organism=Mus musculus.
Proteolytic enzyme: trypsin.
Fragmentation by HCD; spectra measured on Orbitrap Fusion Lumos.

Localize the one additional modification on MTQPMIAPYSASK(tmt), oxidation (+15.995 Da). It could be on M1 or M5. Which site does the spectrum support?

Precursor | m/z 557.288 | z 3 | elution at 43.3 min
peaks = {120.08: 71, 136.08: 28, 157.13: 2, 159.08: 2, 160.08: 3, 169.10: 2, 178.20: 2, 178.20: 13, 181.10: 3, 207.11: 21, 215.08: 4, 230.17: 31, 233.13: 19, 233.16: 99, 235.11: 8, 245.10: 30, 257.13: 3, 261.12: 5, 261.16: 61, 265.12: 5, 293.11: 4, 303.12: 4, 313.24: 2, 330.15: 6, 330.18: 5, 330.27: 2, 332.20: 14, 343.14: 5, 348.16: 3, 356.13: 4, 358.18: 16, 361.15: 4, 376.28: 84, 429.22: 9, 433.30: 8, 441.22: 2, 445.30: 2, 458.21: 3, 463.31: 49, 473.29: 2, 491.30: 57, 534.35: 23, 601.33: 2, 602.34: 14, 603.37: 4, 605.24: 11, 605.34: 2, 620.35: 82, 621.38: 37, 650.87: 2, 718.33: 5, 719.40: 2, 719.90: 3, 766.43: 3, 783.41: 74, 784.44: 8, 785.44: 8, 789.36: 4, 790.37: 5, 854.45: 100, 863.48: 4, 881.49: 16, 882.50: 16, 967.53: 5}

The modification resides on M5; written in full, MTQPM(ox)IAPYSASK(tmt). Judged by b3 at 361.15 and b4 at 458.21, the fit is to M5 and not to M1.

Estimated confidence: near certain
Explained peaks: 136.08 = imm(Y), 215.08 = b2-H2O, 230.17 = cleaved tag, 330.15 = int. PYS-H2O, 343.14 = b3-H2O, 348.16 = int. PYS, 358.18 = int. PM(ox)I, 361.15 = b3, 376.28 = y1, 429.22 = int. PM(ox)IA, 445.30 = y2-H2O, 458.21 = b4, 463.31 = y2, 534.35 = y3, 603.37 = y4-H2O, 605.24 = b5, 621.38 = y4, 718.33 = b6, 766.43 = y5-H2O, 784.44 = y5, 789.36 = b7, 863.48 = y6-H2O, 881.49 = y6, 882.50 = y6 isotope